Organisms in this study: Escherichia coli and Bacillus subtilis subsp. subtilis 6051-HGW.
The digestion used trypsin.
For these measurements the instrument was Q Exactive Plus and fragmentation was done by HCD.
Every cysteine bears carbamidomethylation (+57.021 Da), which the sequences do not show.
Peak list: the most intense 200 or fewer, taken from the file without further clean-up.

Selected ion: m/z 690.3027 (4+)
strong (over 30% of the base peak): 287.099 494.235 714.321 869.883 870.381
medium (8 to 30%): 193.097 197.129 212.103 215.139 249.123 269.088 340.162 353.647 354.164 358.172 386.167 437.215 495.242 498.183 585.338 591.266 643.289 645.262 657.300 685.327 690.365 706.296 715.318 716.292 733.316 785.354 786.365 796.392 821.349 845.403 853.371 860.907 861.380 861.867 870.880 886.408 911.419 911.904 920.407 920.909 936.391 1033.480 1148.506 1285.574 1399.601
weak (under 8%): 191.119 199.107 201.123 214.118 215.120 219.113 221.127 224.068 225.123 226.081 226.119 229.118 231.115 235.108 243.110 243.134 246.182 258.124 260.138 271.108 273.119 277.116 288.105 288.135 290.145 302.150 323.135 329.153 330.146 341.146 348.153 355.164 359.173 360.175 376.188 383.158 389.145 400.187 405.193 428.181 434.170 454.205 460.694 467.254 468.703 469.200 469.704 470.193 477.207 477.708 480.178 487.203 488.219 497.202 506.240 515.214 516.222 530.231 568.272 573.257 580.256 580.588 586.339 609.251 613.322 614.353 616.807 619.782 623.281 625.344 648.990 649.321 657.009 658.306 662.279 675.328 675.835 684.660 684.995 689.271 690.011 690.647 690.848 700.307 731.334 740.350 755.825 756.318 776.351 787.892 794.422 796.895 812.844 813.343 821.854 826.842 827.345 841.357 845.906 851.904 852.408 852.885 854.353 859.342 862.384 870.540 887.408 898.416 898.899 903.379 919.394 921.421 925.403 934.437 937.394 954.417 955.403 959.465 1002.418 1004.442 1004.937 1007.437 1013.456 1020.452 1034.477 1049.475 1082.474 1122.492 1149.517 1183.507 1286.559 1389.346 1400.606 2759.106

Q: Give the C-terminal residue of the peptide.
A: Arginine, symbol R.

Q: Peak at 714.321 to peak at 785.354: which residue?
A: With a residue mass of 71.037, alanine (A) matches the gap of 71.033.

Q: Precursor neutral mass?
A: Applying (m/z − 1.00728) × 4 yields 2757.182 Da.

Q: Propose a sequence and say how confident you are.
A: DGNVEFAWTPNQNHDFTAGYGFDR, confident

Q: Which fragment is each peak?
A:
869.883: y15++
494.235: y4+
870.381: y15++ isotope
714.321: y6+
287.099: b3+
785.354: y7+
870.880: y15++ 2nd isotope
657.300: y5+
1033.480: y9+
715.318: y6+ isotope
861.380: y15-NH3++
920.407: y16++
920.909: y16++ isotope
821.349: y14++
886.408: y8+
1148.506: y10+
495.242: y4+ isotope
386.167: b4+
269.088: b3-H2O+
212.103: int PN
1285.574: y11+
249.123: int FT
340.162: int PNQ
733.316: b7+
358.172: a4+
786.365: y7+ isotope
643.289: y11++
911.904: y16-NH3++
498.183: b5-NH3+
437.215: y3+
706.296: int PNQNHD
716.292: b7-NH3+
591.266: int PNQNH
1399.601: y12+
229.118: int VE
290.145: y2+
919.394: b8+
405.193: int FAW
755.825: y13-NH3++
515.214: b5+
221.127: int FT-CO
258.124: int AW
812.844: y14-NH3++
1034.477: y9+ isotope
658.306: y5+ isotope
821.854: y14++ isotope
1013.456: y17++
887.408: y8+ isotope
288.135: int WT
506.240: int FAWT
329.153: y5++
662.279: b6+
1004.442: y17-H2O++
1122.492: y19++
700.307: y12++
219.113: y3++
580.256: y15+++
1004.937: y17-H2O++ isotope
243.110: int NQ
1400.606: y12+ isotope
813.343: y14-NH3++ isotope
477.207: y4-NH3+
288.105: b3+ isotope
348.153: int EFA
260.138: int WT-CO
359.173: int AWT
376.188: int VEF
330.146: int EFA-H2O
231.115: int FT-H2O
580.588: y15+++ isotope
199.107: int TP
1149.517: y10+ isotope
454.205: int PNQN
516.222: b5+ isotope
273.119: y2-NH3+
854.353: b15-H2O++
1020.452: b9+
497.202: b5-H2O+
214.118: int NV
277.116: int EF
201.123: int VE-CO

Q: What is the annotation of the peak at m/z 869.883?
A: The peak at m/z 869.883 is the ion y15++, which here means the last 15 residues (PNQNHDFTAGYGFDR), charge 2+.

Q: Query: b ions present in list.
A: b3, b4, b5, b6, b7, b8 and b9.